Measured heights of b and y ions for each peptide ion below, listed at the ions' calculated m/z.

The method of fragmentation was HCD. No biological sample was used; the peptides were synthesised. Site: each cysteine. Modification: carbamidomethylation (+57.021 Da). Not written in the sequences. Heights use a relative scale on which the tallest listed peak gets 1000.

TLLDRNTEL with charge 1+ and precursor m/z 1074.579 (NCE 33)
1. 215.139 133 b2
2. 328.223 39 b3
3. 599.351 249 b5
4. 632.336 1000 y5
5. 713.394 97 b6
6. 747.363 50 y6
7. 860.447 46 y7
8. 943.484 438 b8

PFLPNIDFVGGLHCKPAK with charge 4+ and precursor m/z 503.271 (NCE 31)
1. 147.113 122 y1
2. 245.128 384 b2
3. 285.162 30 y7^3
4. 304.169 23 y8^3
5. 315.203 225 y3
6. 358.213 538 b3
7. 370.697 108 y6^2
8. 405.222 20 y11^3
9. 427.239 28 y7^2
10. 443.298 35 y4
11. 455.265 127 b4
12. 455.750 75 y8^2
13. 484.261 1000 y9^2
14. 533.795 651 y10^2
15. 569.308 727 b5
16. 598.312 68 b16^3
17. 603.328 130 y5
18. 607.329 649 y11^2
19. 664.843 577 y12^2
20. 682.392 72 b6
21. 721.385 34 y13^2
22. 740.387 113 y6
23. 797.419 121 b7
24. 910.493 32 y8
25. 944.488 34 b8
26. 967.514 141 y9
27. 1066.583 25 y10

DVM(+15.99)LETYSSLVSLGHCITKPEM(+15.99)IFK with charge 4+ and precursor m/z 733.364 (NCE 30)
1. 147.113 134 y1
2. 215.103 435 b2
3. 294.181 167 y2
4. 362.138 1000 b3
5. 390.702 67 y6^2
6. 475.222 163 b4
7. 559.621 85 y14^3
8. 592.644 135 y15^3
9. 604.265 124 b5
10. 630.339 64 y16^3
11. 641.830 131 y10^2
12. 659.350 108 y17^3
13. 683.343 71 y5
14. 688.360 135 y18^3
15. 710.360 215 y11^2
16. 738.871 448 y12^2
17. 742.715 125 y19^3
18. 776.397 154 y20^3
19. 780.396 394 y6
20. 795.413 329 y13^2
21. 819.411 192 y21^3
22. 838.929 810 y14^2
23. 888.463 811 y15^2
24. 945.005 237 y16^2
25. 988.521 297 y17^2
26. 1032.037 356 y18^2
27. 1113.568 167 y19^2
28. 1164.092 206 y20^2
29. 1228.614 153 y21^2

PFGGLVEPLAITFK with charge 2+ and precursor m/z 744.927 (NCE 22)
1. 147.113 95 y1
2. 245.128 646 b2
3. 294.181 115 y2
4. 302.150 245 b3
5. 359.171 213 b4
6. 395.229 338 y3
7. 472.255 1000 b5
8. 508.313 94 y4
9. 571.324 773 b6
10. 579.350 47 y5
11. 696.400 209 y13^2
12. 700.366 565 b7
13. 789.487 694 y7
14. 910.503 76 b9
15. 918.529 870 y8
16. 981.540 80 b10
17. 1017.598 764 y9
18. 1094.625 155 b11
19. 1130.682 136 y10
20. 1187.703 95 y11
21. 1195.672 51 b12
22. 1244.725 600 y12
23. 1391.793 73 y13

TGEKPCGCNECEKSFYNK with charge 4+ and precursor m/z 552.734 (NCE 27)
1. 131.081 67 y2^2
2. 147.113 27 y1
3. 159.076 106 b2
4. 261.156 18 y2
5. 288.119 11 b3
6. 337.152 13 b6^2
7. 365.663 7 b7^2
8. 393.711 8 y6^2
9. 424.219 12 y3
10. 493.539 11 y11^3
11. 502.700 9 b9^2
12. 538.247 22 y8^2
13. 546.550 7 b14^3
14. 567.221 15 b10^2
15. 571.287 15 y4
16. 598.241 80 y14^3
17. 602.769 20 y9^2
18. 640.939 134 y15^3
19. 658.320 29 y5
20. 659.790 68 y10^2
21. 673.297 13 b6
22. 683.954 259 y16^3
23. 702.961 1000 y17^3
24. 730.319 10 b7
25. 739.806 19 y11^2
26. 768.316 40 y12^2
27. 848.332 21 y13^2
28. 892.855 10 b15^2
29. 896.858 204 y14^2
30. 960.906 7 y15^2
31. 974.387 8 b16^2
32. 1075.488 11 y8

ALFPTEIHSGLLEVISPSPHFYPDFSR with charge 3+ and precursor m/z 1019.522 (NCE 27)
1. 175.119 101 y1
2. 185.128 615 b2
3. 262.151 39 y2
4. 332.197 376 b3
5. 409.219 586 y3
6. 429.250 59 b4
7. 524.246 29 y4
8. 530.297 24 b5
9. 534.749 89 y8^2
10. 583.275 679 y9^2
11. 621.299 514 y5
12. 626.791 47 y10^2
13. 640.356 53 b12^2
14. 659.340 237 b6
15. 675.317 930 y11^2
16. 704.877 297 b13^2
17. 718.833 681 y12^2
18. 754.411 295 b14^2
19. 772.424 190 b7
20. 775.375 229 y13^2
21. 784.362 403 y6
22. 810.953 59 b15^2
23. 824.910 196 y14^2
24. 854.469 86 b16^2
25. 889.431 119 y15^2
26. 931.431 290 y7
27. 945.973 158 y16^2
28. 996.515 230 b9
29. 1002.515 56 y17^2
30. 1031.026 265 y18^2
31. 1053.536 101 b10
32. 1063.568 127 b20^2
33. 1068.490 105 y8
34. 1074.542 476 y19^2
35. 1137.102 104 b21^2
36. 1143.071 1000 y20^2
37. 1165.542 323 y9
38. 1199.613 378 y21^2
39. 1218.634 126 b22^2
40. 1252.575 134 y10
41. 1264.134 106 y22^2
42. 1279.704 74 b12
43. 1314.658 140 y23^2
44. 1324.673 146 b24^2
45. 1349.627 765 y11
46. 1363.185 948 y24^2
47. 1408.747 205 b13
48. 1436.659 563 y12
49. 1507.816 172 b14
50. 1549.743 171 y13
51. 1620.900 162 b15
52. 1648.812 72 y14
53. 1707.932 129 b16
54. 1777.854 45 y15
55. 1892.016 39 b18

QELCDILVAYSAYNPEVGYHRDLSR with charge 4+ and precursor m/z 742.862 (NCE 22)
1. 175.119 29 y1
2. 258.108 33 b2
3. 371.193 21 b3
4. 375.235 22 y3
5. 443.562 22 y11^3
6. 473.746 13 y7^2
7. 481.576 13 y12^3
8. 551.791 18 y9^2
9. 559.609 20 y14^3
10. 588.620 60 y15^3
11. 616.313 18 y10^2
12. 642.975 270 y16^3
13. 646.250 60 b5
14. 664.839 460 y11^2
15. 666.654 107 y17^3
16. 699.676 103 y18^3
17. 721.860 359 y12^2
18. 737.371 201 y19^3
19. 759.334 309 b6
20. 803.392 916 y13^2
21. 813.408 33 y21^3
22. 838.911 605 y14^2
23. 872.418 441 b7
24. 882.427 1000 y15^2
25. 904.446 42 y23^3
26. 946.485 27 y7
27. 947.461 37 y24^3
28. 963.958 684 y16^2
29. 971.487 164 b8
30. 999.477 583 y17^2
31. 1042.524 184 b9
32. 1049.011 143 y18^2

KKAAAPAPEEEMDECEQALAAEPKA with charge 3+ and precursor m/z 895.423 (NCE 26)
1. 129.102 137 b2^2
2. 218.150 93 y2
3. 257.197 33 b2
4. 315.203 1000 y3
5. 328.234 36 b3
6. 368.229 19 b8^2
7. 399.271 67 b4
8. 432.751 32 b9^2
9. 444.245 226 y4
10. 470.309 258 b5
11. 497.272 98 b10^2
12. 515.282 286 y5
13. 561.793 243 b11^2
14. 567.361 37 b6
15. 586.320 496 y6
16. 594.290 73 y11^2
17. 627.313 158 b12^2
18. 638.398 292 b7
19. 684.827 352 b13^2
20. 699.404 258 y7
21. 749.348 292 b14^2
22. 770.441 307 y8
23. 829.363 198 b15^2
24. 864.494 72 b9
25. 893.885 207 b16^2
26. 898.499 219 y9
27. 957.914 278 b17^2
28. 993.433 377 b18^2
29. 1023.935 170 y18^2
30. 1027.542 166 y10
31. 1049.975 303 b19^2
32. 1085.493 236 b20^2
33. 1107.980 106 y20^2
34. 1121.012 239 b21^2
35. 1122.579 101 b11
36. 1143.499 48 y21^2
37. 1185.533 464 b22^2
38. 1187.573 183 y11
39. 1253.620 26 b12
40. 1316.615 69 y12
41. 1368.646 38 b13
42. 1431.642 62 y13

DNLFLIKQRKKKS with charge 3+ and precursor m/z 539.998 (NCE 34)
1. 106.050 34 y1
2. 230.077 804 b2
3. 234.145 135 y2
4. 323.722 8 y5^2
5. 343.161 143 b3
6. 362.240 33 y3
7. 387.751 28 y6^2
8. 451.798 145 y7^2
9. 490.230 19 b4
10. 508.340 266 y8^2
11. 564.882 543 y9^2
12. 638.417 1000 y10^2
13. 646.436 30 y5
14. 692.925 27 b11^2
15. 694.959 407 y11^2
16. 751.980 30 y12^2
17. 756.972 27 b12^2
18. 774.494 74 y6
19. 902.589 115 y7
20. 1015.673 48 y8
21. 1128.758 15 y9

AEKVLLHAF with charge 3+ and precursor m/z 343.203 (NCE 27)
1. 166.086 644 y1
2. 201.087 205 b2
3. 237.123 302 y2
4. 244.137 38 y4^2
5. 300.679 66 y5^2
6. 329.182 175 b3
7. 374.182 1000 y3
8. 396.242 231 b7^2
9. 414.261 240 y7^2
10. 428.250 636 b4
11. 478.782 132 y8^2
12. 487.266 811 y4
13. 541.334 103 b5
14. 600.350 610 y5
15. 654.419 199 b6
16. 699.419 574 y6
17. 791.477 51 b7

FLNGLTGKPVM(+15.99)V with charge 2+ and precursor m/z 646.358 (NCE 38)
1. 118.086 23 y1
2. 261.160 358 b2
3. 265.122 631 y2
4. 364.190 85 y3
5. 375.203 72 b3
6. 432.224 129 b4
7. 461.243 1000 y4
8. 589.338 110 y5
9. 646.356 253 b6
10. 646.359 253 y6
11. 747.407 346 y7
12. 860.491 51 y8
13. 917.512 74 y9
14. 928.525 20 b9
15. 1031.555 82 y10

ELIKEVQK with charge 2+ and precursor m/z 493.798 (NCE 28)
1. 147.113 906 y1
2. 243.134 1000 b2
3. 275.171 220 y2
4. 316.192 143 y5^2
5. 356.218 112 b3
6. 356.716 4 b6^2
7. 372.734 625 y6^2
8. 374.240 260 y3
9. 429.276 526 y7^2
10. 484.313 39 b4
11. 503.282 456 y4
12. 613.356 141 b5
13. 631.377 755 y5
14. 712.424 141 b6
15. 744.461 699 y6
16. 840.483 159 b7
17. 857.545 33 y7

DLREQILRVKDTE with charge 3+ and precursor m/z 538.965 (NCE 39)
1. 148.060 818 y1
2. 193.113 6 b3^2
3. 229.118 77 b2
4. 249.108 306 y2
5. 257.635 11 b4^2
6. 321.664 69 b5^2
7. 364.135 8 y3
8. 378.206 15 b6^2
9. 385.219 101 b3
10. 430.745 8 y7^2
11. 487.287 25 y8^2
12. 492.230 44 y4
13. 512.799 356 b8^2
14. 514.262 138 b4
15. 551.317 14 y9^2
16. 562.333 138 b9^2
17. 591.298 27 y5
18. 615.838 20 y10^2
19. 626.380 912 b10^2
20. 642.321 418 b5
21. 683.894 1000 b11^2
22. 693.889 25 y11^2
23. 734.418 71 b12^2
24. 747.400 52 y6
25. 755.405 139 b6
26. 860.484 57 y7
27. 868.489 49 b7
28. 973.568 20 y8

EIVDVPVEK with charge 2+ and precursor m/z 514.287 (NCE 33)
1. 147.113 99 y1
2. 236.642 6 y4^2
3. 243.134 137 b2
4. 276.155 204 y2
5. 286.176 23 y5^2
6. 342.202 7 b3
7. 375.224 42 y3
8. 393.224 48 y7^2
9. 472.277 1000 y4
10. 571.345 319 y5
11. 686.372 444 y6
12. 785.440 356 y7
13. 898.524 9 y8